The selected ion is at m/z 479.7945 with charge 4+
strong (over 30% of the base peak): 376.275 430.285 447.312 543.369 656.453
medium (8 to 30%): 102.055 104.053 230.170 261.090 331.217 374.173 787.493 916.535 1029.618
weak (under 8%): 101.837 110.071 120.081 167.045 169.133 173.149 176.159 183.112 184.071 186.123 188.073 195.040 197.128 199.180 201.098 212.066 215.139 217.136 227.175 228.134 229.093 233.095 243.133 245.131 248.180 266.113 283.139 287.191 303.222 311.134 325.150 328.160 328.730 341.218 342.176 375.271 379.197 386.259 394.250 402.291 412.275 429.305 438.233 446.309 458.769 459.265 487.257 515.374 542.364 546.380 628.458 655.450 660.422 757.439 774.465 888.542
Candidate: [+229.1629]-TVLIMELINNVAK[+229.1629] (0.99)
Precursor mass error: -4.8 ppm | Explained intensity: 89% | Species: Mus musculus | Neutral mass: 1915.149 Da | Residues the ladder does not order: none
Fragment matches: 376.28 -> y1, 447.31 -> y2, 546.38 -> y3, 660.42 -> y4, 774.47 -> y5, 331.22 -> b1, 430.29 -> b2, 543.37 -> b3, 656.45 -> b4, 787.49 -> b5, 916.54 -> b6, 1029.62 -> b7, 757.44 -> y5-NH3, 412.28 -> b2-H2O, 303.22 -> a1, 402.29 -> a2, 515.37 -> a3, 628.46 -> a4, 888.54 -> a6, 199.18 -> internal-LI-CO, 201.10 -> internal-NN-CO, 215.14 -> internal-EL-CO, 217.14 -> internal-IM-CO, 227.18 -> internal-LI, 228.13 -> internal-IN, 229.09 -> internal-NN, 233.10 -> internal-ME-CO, 243.13 -> internal-EL, 245.13 -> internal-IM, 261.09 -> internal-ME, 328.16 -> internal-NNV, 341.22 -> internal-LIN, 342.18 -> internal-INN, 374.17 -> internal-IME, 487.26 -> internal-LIME, 102.06 -> E immonium, 104.05 -> M immonium, 230.17 -> whole tag

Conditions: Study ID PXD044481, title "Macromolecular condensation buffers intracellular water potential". Organism of origin: Mus musculus. Recorded for this sample: material: primary lung fibroblasts; tmt channels: control, hypoosmotic, hyperosmotic, low temperature, high temperature (duplicates) mixed in one run. Digestion was done with trypsin. Measured on Q Exactive (HCD).